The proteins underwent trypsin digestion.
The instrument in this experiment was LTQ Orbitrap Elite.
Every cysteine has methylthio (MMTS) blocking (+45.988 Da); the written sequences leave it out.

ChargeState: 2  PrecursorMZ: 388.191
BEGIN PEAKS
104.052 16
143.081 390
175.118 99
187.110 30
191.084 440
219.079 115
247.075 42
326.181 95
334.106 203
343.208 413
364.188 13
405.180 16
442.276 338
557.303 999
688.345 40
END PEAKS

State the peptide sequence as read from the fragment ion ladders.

A precursor at m/z 388.191 with charge 2+ means a neutral mass of 774.367 Da.

y series, reading in from the C-terminus, initial value water plus a proton (19.018):
y1 175.118: +156.100 = R
y3 343.208: +168.090 = maybe A + P; order not shown
y4 442.276: +99.068 = V
y5 557.303: +115.027 = D
y6 688.345: +131.042 = M
What is left from the last y ion to MH+: 87.03 = S

Start at 1.007 (a proton) and follow the b series from the N-terminus:
b2 219.079: +218.072 = maybe A + M(+15.99), or M + S; order not shown
b3 334.106: +115.027 = D

Partial sequence: SMDV[168.090]R.

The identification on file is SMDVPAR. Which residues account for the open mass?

Gap 168.090 -> PA (168.090)
Peptide mass: 774.369 Da (calculated).

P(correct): 99%
Peak assignments:
175.118 y1
343.208 y3
442.276 y4
557.303 y5
688.345 y6
219.079 b2
334.106 b3
326.181 y3-NH3
191.084 a2
247.075 int(MD)
104.052 imm. M